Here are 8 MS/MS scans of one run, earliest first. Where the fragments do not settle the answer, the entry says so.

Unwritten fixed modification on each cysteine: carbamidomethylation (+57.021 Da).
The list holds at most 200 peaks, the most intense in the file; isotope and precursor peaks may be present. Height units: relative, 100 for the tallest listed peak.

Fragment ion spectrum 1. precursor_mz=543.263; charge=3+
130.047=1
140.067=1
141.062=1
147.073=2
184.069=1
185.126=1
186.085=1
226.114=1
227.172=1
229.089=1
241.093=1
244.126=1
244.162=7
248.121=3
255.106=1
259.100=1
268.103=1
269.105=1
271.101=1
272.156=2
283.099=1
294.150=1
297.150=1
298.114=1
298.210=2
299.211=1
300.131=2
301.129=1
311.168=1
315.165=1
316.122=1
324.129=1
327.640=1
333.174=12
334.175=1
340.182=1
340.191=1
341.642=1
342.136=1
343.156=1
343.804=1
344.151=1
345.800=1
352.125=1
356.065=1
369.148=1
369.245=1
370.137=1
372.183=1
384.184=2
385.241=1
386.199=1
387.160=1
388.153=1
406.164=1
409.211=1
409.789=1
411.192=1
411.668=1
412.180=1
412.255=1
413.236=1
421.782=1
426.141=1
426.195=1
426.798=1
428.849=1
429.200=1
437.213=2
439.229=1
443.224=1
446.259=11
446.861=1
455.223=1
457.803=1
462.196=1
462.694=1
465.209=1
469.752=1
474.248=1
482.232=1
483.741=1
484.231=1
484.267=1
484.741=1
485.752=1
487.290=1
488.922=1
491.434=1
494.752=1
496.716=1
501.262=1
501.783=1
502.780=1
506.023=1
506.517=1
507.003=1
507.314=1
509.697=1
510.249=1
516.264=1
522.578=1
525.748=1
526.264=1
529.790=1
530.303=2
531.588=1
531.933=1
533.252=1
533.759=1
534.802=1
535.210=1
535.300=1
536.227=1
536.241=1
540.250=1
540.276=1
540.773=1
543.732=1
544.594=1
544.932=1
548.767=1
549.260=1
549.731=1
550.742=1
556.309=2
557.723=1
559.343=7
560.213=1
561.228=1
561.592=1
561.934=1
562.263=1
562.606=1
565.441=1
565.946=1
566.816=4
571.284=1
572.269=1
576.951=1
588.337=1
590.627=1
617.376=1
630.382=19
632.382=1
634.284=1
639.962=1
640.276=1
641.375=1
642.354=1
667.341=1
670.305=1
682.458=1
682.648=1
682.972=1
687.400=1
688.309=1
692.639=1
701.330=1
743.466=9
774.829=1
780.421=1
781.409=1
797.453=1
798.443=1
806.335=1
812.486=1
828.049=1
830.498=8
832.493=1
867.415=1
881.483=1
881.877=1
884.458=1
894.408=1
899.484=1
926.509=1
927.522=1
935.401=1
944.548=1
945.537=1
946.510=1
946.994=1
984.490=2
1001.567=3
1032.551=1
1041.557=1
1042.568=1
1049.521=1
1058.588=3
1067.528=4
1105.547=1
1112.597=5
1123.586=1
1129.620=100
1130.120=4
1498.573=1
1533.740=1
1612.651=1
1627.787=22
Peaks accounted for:
ion	m/z
y5	588.337
y6	687.400
y9	946.510
b2	269.105
b3	406.164
b4	535.210
b4++	268.103
b5++	341.642
b3-H2O	388.153
b4-H2O++	259.100
b7-H2O++	411.668
b8-H2O++	462.196
b11-H2O++	640.276
precursor	1627.787
b8-H2O++ M+1	462.694
Likeliest peptide: HMHEFGTTVEQLAK [60%]
Measured neutral mass: 1626.767 Da

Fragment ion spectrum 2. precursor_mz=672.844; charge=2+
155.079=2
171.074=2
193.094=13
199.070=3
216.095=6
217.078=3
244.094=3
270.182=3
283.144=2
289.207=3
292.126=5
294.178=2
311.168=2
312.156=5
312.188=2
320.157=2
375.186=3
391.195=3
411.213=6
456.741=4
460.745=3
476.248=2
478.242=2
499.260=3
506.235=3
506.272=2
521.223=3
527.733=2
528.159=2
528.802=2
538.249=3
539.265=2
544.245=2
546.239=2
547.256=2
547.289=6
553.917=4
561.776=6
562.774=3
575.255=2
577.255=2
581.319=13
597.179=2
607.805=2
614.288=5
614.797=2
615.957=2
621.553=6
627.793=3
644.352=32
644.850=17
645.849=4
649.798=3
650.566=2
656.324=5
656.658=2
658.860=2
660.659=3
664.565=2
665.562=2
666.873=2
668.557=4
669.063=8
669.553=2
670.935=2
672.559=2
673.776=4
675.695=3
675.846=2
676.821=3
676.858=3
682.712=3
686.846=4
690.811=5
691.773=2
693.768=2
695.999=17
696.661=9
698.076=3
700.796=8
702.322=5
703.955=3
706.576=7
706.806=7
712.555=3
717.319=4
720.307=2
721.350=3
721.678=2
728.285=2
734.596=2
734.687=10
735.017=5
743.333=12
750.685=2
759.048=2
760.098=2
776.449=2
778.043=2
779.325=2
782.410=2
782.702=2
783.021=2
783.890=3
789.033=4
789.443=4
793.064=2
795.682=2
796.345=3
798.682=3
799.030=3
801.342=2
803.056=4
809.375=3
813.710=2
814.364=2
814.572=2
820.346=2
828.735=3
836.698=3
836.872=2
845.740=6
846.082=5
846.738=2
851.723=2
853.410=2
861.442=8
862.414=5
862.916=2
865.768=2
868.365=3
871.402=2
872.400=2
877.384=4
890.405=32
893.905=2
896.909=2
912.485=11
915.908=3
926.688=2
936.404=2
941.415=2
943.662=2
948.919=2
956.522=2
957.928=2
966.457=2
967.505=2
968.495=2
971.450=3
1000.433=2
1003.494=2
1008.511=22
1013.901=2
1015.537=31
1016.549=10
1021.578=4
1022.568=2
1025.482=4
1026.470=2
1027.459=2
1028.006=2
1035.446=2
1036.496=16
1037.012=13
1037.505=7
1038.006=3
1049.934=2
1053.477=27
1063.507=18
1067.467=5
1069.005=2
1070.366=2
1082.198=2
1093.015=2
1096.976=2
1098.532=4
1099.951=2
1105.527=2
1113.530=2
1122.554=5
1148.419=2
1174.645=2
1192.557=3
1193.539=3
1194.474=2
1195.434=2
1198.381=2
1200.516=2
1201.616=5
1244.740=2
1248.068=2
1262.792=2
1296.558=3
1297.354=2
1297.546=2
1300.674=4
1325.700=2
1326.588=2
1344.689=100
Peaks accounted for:
ion	m/z
y7	789.443
y9	1015.537
b2	217.078
y9-H2O++	499.260
b2-H2O	199.070
b3-H2O	312.156
b5-H2O	538.249
precursor	1344.689
y9 M+1	1016.549
Likeliest peptide: ESIPEATEILDK [85%]
Matched intensity: 18%
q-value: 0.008
Taxon: Cuniculiplasma divulgatum
Measured neutral mass: 1343.673 Da

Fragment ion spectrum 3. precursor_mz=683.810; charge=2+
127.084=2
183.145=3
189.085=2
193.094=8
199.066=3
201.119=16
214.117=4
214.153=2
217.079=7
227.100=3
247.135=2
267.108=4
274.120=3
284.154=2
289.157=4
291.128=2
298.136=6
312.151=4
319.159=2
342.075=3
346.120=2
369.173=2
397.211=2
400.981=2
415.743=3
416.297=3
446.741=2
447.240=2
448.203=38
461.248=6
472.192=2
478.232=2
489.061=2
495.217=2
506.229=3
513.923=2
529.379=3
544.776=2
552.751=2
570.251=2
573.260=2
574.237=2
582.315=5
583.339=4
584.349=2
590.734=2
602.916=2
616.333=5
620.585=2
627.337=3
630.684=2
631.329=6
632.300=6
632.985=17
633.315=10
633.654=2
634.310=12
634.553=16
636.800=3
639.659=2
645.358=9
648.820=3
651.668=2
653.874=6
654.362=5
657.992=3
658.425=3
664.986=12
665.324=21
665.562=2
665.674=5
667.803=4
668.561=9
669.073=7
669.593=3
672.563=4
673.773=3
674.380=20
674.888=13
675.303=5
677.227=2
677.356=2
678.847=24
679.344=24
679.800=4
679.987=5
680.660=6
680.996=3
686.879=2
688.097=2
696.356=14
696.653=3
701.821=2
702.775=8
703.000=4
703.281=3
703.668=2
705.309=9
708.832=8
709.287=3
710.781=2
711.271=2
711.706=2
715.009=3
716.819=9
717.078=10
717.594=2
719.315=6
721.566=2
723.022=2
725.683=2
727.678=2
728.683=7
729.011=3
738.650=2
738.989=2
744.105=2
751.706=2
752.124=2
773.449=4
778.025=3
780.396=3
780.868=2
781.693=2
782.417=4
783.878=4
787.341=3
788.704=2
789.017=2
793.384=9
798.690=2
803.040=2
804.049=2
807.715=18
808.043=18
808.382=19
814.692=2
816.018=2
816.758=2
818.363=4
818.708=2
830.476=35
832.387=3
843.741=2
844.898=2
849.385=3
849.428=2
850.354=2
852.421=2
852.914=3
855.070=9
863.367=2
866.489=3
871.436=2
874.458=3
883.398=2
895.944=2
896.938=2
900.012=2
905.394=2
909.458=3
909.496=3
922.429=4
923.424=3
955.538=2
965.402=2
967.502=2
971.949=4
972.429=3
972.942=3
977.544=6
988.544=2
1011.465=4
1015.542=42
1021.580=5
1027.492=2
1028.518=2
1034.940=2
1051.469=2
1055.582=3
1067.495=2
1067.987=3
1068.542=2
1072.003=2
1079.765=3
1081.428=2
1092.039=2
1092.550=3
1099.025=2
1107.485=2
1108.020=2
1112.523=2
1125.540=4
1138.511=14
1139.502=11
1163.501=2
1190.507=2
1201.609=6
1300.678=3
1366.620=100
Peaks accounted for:
ion	m/z
y2	289.157
y6	793.384
y7	922.429
y8	1051.469
y9	1138.511
b5	574.237
b7	850.354
y7-NH3	905.394
b3-H2O	298.136
a2	201.119
precursor-NH3++	675.303
precursor	1366.620
y7 M+1	923.424
Likeliest peptide: DISEEFELDNR [90%]
Matched intensity: 16%
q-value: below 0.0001
Measured neutral mass: 1365.605 Da

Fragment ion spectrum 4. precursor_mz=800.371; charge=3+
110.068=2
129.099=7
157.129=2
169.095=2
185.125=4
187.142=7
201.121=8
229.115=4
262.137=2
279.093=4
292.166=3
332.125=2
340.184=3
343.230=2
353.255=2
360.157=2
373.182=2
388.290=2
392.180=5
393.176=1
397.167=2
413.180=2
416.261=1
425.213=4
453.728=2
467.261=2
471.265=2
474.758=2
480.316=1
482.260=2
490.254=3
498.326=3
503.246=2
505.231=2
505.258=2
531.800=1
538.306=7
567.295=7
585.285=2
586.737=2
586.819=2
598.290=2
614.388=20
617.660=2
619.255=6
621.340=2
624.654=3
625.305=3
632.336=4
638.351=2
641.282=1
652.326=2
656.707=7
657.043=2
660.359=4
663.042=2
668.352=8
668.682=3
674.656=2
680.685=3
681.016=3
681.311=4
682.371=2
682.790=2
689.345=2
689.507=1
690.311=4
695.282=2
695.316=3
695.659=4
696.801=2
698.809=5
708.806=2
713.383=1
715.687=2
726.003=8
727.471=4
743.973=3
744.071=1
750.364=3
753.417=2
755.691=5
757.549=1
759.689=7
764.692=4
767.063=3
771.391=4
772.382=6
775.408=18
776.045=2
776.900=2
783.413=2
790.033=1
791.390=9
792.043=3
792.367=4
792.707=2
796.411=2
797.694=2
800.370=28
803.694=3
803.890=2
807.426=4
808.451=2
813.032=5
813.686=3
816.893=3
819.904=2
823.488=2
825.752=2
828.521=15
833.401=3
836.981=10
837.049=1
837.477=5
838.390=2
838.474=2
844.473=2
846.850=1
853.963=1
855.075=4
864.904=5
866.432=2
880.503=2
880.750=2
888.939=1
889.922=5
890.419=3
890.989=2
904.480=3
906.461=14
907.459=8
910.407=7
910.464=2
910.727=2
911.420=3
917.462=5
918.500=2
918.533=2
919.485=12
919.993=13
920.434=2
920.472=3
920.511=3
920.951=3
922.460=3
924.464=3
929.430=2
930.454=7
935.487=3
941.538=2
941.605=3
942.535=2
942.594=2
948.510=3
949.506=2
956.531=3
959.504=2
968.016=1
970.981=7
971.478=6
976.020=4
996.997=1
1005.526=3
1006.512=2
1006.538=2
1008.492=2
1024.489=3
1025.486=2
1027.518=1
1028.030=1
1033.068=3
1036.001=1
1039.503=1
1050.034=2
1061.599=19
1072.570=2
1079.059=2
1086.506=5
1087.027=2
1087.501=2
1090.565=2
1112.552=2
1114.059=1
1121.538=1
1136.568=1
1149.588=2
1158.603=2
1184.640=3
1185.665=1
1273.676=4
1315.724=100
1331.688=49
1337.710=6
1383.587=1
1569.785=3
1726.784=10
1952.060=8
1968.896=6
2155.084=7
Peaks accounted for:
ion	m/z
y4	490.254
y15	1726.784
y16++	920.434
y17	1968.896
b2	229.115
b3	360.157
b16++	889.922
y12-H2O	1383.587
b4-H2O	413.180
b11-H2O++	652.326
a2	201.121
precursor+++	800.370
b16++ M+1	890.419
Likeliest peptide: EVMAEIPDIHWDDIGGMEDVK [90%]
Matched intensity: 9%
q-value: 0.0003
Taxon: Cuniculiplasma divulgatum
Measured neutral mass: 2398.091 Da

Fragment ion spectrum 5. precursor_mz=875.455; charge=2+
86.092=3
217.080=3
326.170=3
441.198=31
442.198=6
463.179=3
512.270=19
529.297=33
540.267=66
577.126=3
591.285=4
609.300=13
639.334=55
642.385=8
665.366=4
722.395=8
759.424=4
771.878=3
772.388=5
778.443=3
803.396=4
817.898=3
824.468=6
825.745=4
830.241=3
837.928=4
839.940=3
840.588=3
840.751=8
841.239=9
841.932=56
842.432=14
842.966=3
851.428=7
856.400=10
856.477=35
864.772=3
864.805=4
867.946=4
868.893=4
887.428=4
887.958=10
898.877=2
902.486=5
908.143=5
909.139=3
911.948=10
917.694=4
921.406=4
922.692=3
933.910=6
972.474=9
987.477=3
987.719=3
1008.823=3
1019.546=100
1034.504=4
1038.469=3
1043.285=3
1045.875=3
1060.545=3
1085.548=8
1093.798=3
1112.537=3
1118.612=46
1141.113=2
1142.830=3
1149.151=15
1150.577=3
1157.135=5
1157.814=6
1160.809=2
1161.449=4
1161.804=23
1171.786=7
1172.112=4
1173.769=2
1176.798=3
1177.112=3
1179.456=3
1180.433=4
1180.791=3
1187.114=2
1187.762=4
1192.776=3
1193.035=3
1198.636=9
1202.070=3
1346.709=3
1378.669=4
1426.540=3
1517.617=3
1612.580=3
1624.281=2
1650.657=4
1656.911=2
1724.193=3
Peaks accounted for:
ion	m/z
y6	772.388
y8	972.474
y9	1085.548
y10	1198.636
b6	665.366
b7	778.443
Likeliest peptide: VSAFFLLEAEPEEIR [90%]
Matched intensity: 5%
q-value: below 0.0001
Taxon: Cuniculiplasma divulgatum
Measured neutral mass: 1748.895 Da

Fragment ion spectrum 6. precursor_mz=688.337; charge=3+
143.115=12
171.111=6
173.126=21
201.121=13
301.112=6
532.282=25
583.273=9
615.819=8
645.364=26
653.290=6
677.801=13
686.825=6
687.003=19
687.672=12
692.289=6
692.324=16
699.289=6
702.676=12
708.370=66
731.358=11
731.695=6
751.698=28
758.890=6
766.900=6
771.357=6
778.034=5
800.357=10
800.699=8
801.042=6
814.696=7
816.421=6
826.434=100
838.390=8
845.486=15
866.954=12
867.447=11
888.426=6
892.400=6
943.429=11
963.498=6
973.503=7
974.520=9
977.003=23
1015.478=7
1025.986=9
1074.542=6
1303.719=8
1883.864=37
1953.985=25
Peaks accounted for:
ion	m/z
y7	826.434
y8	973.503
y9	1074.542
y14++	816.421
b3	301.112
b8	888.426
internal PELQD	583.273
Likeliest peptide: GNEMTEILTTFPELQDPK [90%]
Matched intensity: 20%
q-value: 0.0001
Taxon: Cuniculiplasma divulgatum
Measured neutral mass: 2061.989 Da

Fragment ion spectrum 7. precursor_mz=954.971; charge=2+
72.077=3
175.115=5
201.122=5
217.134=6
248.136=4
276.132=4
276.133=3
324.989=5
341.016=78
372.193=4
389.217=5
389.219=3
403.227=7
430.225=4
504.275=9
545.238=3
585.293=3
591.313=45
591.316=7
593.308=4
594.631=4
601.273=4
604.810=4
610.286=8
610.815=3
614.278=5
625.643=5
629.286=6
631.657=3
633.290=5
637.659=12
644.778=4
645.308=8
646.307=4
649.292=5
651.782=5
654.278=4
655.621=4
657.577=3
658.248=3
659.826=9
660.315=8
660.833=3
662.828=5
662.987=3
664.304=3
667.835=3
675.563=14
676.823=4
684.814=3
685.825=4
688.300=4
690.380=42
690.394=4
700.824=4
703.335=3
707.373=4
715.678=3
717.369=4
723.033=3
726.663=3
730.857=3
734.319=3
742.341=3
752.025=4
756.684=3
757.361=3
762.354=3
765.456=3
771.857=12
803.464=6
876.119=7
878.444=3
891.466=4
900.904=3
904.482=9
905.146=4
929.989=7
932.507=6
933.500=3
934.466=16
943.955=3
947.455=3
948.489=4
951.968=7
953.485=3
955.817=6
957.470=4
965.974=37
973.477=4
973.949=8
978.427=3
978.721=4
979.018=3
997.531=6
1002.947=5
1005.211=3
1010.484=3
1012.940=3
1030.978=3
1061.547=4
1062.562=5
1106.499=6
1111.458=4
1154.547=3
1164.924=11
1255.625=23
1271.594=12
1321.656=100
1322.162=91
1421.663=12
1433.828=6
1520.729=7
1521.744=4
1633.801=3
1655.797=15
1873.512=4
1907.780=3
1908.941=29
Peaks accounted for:
ion	m/z
y3	403.227
y4	504.275
y5	591.313
y6	690.380
y7	803.464
y8	932.507
y9	1061.547
y12	1421.663
y13	1520.729
y14	1633.801
b2	276.132
b3	389.219
b6	717.369
b9	1106.499
y11-NH3++	645.308
b3-NH3	372.193
a2	248.136
precursor	1908.941
y13 M+1	1521.744
Likeliest peptide: QFIVDNMEEIVSTLDR [99%]
Matched intensity: 21%
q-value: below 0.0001
Measured neutral mass: 1907.927 Da

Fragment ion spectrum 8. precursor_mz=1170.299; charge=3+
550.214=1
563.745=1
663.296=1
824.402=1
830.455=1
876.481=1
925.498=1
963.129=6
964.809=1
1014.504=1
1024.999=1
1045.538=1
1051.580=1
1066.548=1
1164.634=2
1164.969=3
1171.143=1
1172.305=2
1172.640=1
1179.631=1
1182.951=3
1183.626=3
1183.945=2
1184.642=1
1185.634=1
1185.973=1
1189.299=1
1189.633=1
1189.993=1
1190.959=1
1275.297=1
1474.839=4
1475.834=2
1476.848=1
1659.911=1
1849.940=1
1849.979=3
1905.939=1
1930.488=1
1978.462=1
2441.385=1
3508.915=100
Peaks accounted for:
ion	m/z
y14	1474.839
y16	1659.911
y16++	830.455
b19	1849.979
precursor-NH3+++	1164.634
precursor-NH3+++ M+1	1164.969
y14 M+1	1475.834
y14 M+2	1476.848
Likeliest peptide: AGIVGETDPLTGVAENIIVGQPITLGTGAVDLVYR [60%]
Measured neutral mass: 3507.875 Da

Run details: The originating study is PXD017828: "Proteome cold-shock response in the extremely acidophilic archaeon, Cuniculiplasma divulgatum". Species: Cuniculiplasma divulgatum. Cells bead-beaten in ammonium bicarbonate with protease inhibitors; RapiGest denaturation, DTT/iodoacetamide, overnight trypsin digestion; glycophosphorylase B standard spiked; nanoACQUITY UPLC with SYNAPT G2-Si label-free quantification. Recorded for this sample: strain: S5 (JCM 30642T); material: cells; medium: modified DSMZ medium 88. The sample was digested using trypsin.